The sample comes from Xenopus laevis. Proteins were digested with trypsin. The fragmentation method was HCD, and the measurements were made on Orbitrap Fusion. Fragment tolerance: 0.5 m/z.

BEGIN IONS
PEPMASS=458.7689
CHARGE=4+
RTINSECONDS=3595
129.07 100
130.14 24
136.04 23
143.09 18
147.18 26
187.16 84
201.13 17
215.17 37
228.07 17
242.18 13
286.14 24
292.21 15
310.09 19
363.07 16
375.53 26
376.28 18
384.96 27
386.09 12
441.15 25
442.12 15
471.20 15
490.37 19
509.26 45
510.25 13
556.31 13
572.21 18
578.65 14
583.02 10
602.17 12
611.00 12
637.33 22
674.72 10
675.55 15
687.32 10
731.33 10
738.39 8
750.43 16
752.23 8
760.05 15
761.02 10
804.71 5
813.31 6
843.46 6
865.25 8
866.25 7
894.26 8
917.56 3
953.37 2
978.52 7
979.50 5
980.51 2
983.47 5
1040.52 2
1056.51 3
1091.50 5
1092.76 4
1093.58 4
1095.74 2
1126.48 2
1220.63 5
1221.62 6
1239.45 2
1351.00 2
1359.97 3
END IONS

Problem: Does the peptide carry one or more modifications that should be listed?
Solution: Negative.

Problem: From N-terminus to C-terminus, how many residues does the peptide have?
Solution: Peptide length = 16 residues.

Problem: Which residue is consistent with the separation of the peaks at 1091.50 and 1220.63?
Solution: Spacing 129.13 -> glutamate (E), residue mass 129.04.

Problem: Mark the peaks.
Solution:
* 129.07 = y_1-H2O
* 187.16 = a_2
* 509.26 = y_4
* 215.17 = b_2
* 384.96 = b_4
* 147.18 = y_1
* 286.14 = a_3
* 136.04 = immonium Y
* 637.33 = y_5
* 310.09 = y_2
* 750.43 = y_6
* 760.05 = y_13++
* 292.21 = y_2-H2O
* 578.65 = y_15+++
* 510.25 = y_4 13C
* 611.00 = y_10++
* 674.72 = y_11++
* 865.25 = y_7
* 978.52 = y_8
* 843.46 = b_15++
* 1220.63 = y_10
* 1091.50 = y_9

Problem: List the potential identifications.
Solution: VDVAVKELLDLKAQYK
Certainty: 99%

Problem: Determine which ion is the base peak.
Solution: At m/z 129.07 the ion is y_1-H2O, which denotes the last residue (K), charge 1+ after loss of water.

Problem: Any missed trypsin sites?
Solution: 2: after K6 and K12.

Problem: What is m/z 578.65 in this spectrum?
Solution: m/z 578.65 is identified as y_15+++, representing the last 15 residues (DVAVKELLDLKAQYK), charge 3+.

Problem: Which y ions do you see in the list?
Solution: y1, y2, y4, y5, y6, y7, y8, y9, y10, y11, y13 and y15.